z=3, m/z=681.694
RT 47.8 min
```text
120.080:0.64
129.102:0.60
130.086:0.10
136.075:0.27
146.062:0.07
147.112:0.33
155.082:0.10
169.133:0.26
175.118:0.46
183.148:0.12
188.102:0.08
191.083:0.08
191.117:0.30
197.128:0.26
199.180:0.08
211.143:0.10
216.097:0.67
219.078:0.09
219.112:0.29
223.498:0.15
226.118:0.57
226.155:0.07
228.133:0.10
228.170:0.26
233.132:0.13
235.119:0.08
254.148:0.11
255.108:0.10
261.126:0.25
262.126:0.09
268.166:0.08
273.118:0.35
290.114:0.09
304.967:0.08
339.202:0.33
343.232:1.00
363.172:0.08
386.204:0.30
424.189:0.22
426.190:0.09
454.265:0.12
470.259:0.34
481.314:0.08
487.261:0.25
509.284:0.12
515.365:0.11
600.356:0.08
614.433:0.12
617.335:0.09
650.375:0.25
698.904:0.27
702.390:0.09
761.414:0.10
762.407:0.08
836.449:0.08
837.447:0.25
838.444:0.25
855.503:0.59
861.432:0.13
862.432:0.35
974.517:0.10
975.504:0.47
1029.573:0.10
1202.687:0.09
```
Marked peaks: y8 855.503, y1 175.118, y13++ 698.904, y12++ 650.375, b2 219.078, b3 290.114, y11 1202.687, a3 262.126, a2 191.083
Match: MSATQQPPPHIPVQVVGTR
Assignment confidence: 90%
Intensity explained: 15%
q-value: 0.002
Organism: Mus musculus
Neutral mass: 2042.060 Da
Order not fixed by the main ion series: M1-S2, T4-Q6, P9-I11, P12-T18

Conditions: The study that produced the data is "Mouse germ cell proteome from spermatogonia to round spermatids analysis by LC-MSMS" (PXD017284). The sample material stems from Mus musculus. The peptides come from proteins digested with trypsin. Fragmentation by HCD; spectra measured on Q Exactive HF.